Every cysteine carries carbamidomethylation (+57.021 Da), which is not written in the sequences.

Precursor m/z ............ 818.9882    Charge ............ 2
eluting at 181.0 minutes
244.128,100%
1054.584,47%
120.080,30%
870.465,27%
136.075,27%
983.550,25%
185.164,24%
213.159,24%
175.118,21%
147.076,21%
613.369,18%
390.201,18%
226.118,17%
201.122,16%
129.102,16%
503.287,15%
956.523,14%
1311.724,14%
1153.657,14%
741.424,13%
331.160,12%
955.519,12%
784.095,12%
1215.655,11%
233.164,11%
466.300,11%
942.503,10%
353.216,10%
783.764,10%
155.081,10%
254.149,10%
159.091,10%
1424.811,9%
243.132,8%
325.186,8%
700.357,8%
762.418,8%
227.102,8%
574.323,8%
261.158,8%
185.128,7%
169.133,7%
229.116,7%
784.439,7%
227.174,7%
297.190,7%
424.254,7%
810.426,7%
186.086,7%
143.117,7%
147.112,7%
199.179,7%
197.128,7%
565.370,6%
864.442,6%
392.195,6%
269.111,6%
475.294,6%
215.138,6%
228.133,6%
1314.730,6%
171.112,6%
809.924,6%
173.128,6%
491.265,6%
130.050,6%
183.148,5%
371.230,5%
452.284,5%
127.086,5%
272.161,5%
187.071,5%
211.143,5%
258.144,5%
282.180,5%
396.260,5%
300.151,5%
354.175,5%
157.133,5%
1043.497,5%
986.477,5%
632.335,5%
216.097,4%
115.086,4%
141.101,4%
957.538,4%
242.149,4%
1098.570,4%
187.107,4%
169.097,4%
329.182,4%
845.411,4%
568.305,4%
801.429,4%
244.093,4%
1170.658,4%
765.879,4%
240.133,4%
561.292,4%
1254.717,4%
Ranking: no confident match
Measured neutral mass: 1635.962 Da

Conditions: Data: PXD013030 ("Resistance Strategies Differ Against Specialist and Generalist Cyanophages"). Proteins were subjected to digestion with trypsin. Instrument and fragmentation method: Q Exactive, HCD.